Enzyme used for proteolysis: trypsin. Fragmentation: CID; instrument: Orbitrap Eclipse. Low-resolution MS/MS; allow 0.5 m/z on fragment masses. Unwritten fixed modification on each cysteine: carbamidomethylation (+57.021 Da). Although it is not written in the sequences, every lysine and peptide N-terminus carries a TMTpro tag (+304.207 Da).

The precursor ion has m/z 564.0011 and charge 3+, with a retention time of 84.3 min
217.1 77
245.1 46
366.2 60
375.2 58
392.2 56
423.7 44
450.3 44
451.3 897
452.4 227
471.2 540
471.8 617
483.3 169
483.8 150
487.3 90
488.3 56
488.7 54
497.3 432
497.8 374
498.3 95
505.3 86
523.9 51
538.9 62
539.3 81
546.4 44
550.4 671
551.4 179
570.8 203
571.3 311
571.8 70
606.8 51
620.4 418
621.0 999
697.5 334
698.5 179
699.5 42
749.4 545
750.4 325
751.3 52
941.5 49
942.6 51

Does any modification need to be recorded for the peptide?
Yes. What should be reported: oxidation on M4.

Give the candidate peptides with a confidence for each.
LSPM[Oxidation]PFFVK, almost certain, 99%

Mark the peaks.
451.3: y1; 550.4: y2; 749.4: b4; 471.2: y5^2; 497.3: b6^2; 620.4: b8^2; 697.5: y3; 750.4: b4 13C; 571.3: b7^2; 452.4: y1 13C; 551.4: y2 13C; 698.5: y3 13C; 487.3: b2-H2O; 505.3: b2; 366.2: b4-H2O^2; 375.2: b4^2; 941.5: y5; 423.7: b5^2

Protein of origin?
Dihydrolipoamide acetyltransferase component of pyruvate dehydrogenase complex (sucB, A0ABY3WPU2), residues 412 to 420; it is shared, with other genes numbering 1.

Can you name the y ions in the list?
y1, y2, y3 and y5.